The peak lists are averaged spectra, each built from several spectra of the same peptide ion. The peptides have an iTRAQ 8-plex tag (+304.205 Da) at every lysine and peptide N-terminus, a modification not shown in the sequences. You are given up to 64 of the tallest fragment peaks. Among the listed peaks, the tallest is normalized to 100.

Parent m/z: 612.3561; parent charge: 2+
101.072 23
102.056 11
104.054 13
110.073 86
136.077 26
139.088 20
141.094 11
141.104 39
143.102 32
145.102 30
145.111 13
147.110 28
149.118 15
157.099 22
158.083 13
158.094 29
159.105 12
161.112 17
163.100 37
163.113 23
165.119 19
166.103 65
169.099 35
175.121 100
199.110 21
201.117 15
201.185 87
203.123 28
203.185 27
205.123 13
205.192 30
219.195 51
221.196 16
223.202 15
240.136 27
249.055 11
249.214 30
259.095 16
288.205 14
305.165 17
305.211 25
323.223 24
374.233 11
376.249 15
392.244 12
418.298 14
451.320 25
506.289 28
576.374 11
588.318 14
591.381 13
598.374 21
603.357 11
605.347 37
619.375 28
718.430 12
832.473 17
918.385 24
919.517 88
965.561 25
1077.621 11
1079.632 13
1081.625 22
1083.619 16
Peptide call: SNLPSVFR, very strong
Modifications: only the fixed ones; Calculated mass: 1222.6977 Da; Bonds covered: 4 of 7
Interpreted peaks: 158.09: y1-NH3; 175.12: y1; 305.17: y2-NH3; 305.21: whole tag; 392.24: b1; 506.29: b2; 588.32: y5-NH3; 591.38: a3; 603.36: prec-H2O++; 605.35: y5; 619.38: b3; 718.43: y6; 832.47: y7

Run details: Source organism: Escherichia coli. For these spectra the fragmentation method was HCD.